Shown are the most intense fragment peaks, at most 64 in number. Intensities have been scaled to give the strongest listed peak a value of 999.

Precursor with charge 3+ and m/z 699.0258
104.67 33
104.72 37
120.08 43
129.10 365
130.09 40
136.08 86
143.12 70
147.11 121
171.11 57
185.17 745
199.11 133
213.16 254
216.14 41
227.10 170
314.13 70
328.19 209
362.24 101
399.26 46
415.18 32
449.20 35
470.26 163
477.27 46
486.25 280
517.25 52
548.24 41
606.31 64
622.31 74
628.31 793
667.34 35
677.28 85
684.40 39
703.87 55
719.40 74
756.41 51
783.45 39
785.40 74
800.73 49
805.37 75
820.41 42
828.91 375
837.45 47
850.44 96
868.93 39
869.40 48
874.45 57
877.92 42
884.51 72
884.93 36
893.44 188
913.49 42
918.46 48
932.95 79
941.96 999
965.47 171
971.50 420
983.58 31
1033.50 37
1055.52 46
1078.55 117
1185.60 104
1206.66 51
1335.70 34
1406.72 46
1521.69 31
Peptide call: VIPESYAEKIDMLEDSKK, probability 0.99
Formula: C92H151N21O32S | Precursor error: +0.0 ppm | Matched intensity: 72% | From protein: O-phospho-L-seryl-tRNA:Cys-tRNA synthase (MMP1240, Q6LXV6) | Protein's organism: Methanococcus maripaludis
Interpreted peaks: 941.96 -> y16^2, 628.31 -> y16^3, 185.17 -> a2, 828.91 -> y14^2, 129.10 -> y1-H2O, 486.25 -> internal EKID, 213.16 -> b2, 893.44 -> y15^2, 965.47 -> y8, 227.10 -> internal PE, 199.11 -> internal PE-CO, 147.11 -> y1, 1078.55 -> y9, 362.24 -> y3, 850.44 -> y7, 136.08 -> immonium Y, 677.28 -> internal PESYAE, 932.95 -> y16-H2O^2, 719.40 -> y6, 785.40 -> y13^2, 314.13 -> internal PES, 606.31 -> y5, 703.87 -> y12^2, 1206.66 -> y10, 1406.72 -> y12, 477.27 -> y4, 820.41 -> y14-NH3^2, 216.14 -> internal SK, 548.24 -> internal PESYA, 130.09 -> y1-NH3, 1335.70 -> y11

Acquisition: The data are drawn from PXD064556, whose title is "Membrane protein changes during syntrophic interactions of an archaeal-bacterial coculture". The study covers Nitratidesulfovibrio vulgaris str. Hildenborough and Methanococcus maripaludis S2. Conditions of this sample: treatment: monoculture; material: whole cells; medium: CCMA medium, anaerobic, 37 °C; time: stationary phase. Protease used: trypsin. Instrument: Orbitrap Exploris 480; fragmentation: HCD.